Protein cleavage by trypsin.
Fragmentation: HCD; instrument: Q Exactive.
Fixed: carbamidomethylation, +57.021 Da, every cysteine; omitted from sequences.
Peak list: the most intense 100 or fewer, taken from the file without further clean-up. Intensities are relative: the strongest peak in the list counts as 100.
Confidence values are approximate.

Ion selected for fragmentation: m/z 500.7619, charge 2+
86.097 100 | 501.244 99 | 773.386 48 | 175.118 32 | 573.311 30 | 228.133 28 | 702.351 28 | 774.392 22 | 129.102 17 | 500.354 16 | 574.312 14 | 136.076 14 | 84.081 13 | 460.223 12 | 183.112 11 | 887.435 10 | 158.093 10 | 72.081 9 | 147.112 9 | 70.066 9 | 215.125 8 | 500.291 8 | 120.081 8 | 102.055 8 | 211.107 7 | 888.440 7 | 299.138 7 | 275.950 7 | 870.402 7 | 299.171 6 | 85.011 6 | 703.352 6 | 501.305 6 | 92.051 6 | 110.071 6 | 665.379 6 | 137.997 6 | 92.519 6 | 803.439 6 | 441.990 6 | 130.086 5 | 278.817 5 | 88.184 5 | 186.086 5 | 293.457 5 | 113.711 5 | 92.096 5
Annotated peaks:
- imm(L/I), 86.10
- imm(E), 102.06
- y1-NH3, 158.09
- y1, 175.12
- int(NA), 186.09
- b2-NH3, 211.11
- b2, 228.13
- b3, 299.17
- y4, 460.22
- y5, 573.31
- y5 13C, 574.31
- y6, 702.35
- y6 13C, 703.35
- y7, 773.39
- y7 13C, 774.39
- y8-NH3, 870.40
- y8, 887.44
- y8 13C, 888.44
Proposed sequence: LNAEINNGR (prob. 0.99)
Elemental formula: C40H69N15O15
Monoisotopic mass: 999.5098 Da
Error: -0.5 ppm
Matched intensity: 55%
Residues the ladder does not order: N6-G8